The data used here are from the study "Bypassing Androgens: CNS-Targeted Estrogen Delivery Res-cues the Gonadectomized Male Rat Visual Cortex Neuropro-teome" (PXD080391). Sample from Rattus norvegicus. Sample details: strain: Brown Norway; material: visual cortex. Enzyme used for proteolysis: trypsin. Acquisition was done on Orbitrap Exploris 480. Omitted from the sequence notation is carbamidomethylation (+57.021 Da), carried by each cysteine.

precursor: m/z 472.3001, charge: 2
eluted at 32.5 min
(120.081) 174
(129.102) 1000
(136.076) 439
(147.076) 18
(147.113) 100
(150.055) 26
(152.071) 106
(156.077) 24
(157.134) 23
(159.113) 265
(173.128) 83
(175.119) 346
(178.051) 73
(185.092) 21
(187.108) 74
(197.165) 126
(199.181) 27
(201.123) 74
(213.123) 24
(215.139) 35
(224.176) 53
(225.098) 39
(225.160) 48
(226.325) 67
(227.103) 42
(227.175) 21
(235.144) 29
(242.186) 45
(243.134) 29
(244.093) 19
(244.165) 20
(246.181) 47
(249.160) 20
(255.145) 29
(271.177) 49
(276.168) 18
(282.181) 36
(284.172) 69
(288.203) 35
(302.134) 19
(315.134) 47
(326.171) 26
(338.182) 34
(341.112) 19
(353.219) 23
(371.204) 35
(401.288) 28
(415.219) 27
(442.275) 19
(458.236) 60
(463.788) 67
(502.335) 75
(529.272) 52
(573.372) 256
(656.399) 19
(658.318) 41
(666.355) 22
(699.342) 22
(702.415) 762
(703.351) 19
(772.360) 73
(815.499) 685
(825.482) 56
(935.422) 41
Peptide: KLEATLIR
P(correct): 99%
Calculated monoisotopic mass: 942.5862 Da | Precursor mass error: -0.6 ppm | From protein: Dipeptidyl peptidase 2 (Dpp7, Q9EPB1) | Precursor neutral mass: 942.586 Da | Order not fixed by the main ion series: none
Assignments:
* 175.119 = y1
* 288.203 = y2
* 401.288 = y3
* 502.335 = y4
* 573.372 = y5
* 702.415 = y6
* 815.499 = y7
* 242.186 = b2
* 656.399 = b6
* 271.177 = y2-NH3
* 224.176 = b2-H2O
* 225.160 = b2-NH3
* 353.219 = b3-H2O
* 213.123 = b4-NH3++
* 463.788 = precursor-NH3++
* 302.134 = EAT internal
* 415.219 = LEAT internal